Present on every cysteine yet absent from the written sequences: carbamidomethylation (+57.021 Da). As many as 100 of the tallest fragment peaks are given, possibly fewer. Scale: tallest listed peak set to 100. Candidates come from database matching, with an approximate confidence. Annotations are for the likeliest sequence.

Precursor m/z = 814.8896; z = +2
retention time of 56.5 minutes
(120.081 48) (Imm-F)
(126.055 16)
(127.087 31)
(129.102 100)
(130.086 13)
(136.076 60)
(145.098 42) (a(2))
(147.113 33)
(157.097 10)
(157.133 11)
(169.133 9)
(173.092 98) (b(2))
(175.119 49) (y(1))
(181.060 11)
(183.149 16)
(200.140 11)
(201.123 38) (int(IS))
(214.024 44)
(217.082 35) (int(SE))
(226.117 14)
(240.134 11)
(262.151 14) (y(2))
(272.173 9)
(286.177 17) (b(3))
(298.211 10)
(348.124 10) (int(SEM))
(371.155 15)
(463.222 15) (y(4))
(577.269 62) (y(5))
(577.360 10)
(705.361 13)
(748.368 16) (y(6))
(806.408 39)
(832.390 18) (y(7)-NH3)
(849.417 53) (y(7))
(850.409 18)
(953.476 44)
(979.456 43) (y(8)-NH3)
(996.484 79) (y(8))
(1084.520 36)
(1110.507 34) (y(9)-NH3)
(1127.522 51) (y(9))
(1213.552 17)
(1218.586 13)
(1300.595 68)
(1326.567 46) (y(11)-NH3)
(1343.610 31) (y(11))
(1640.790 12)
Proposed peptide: TAISEMFTK[Carbamyl]NSNSR - 90%
Chemical formula: C66H109N21O25S
Error: +1.4 ppm
Intensity explained: 54%
Cleavages seen: 10 of 13
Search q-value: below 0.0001
Protein's organism: Dreissena polymorpha

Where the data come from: The material is from Dreissena polymorpha. Cleavage enzyme: trypsin. What were the spectra measured on? Q Exactive HF.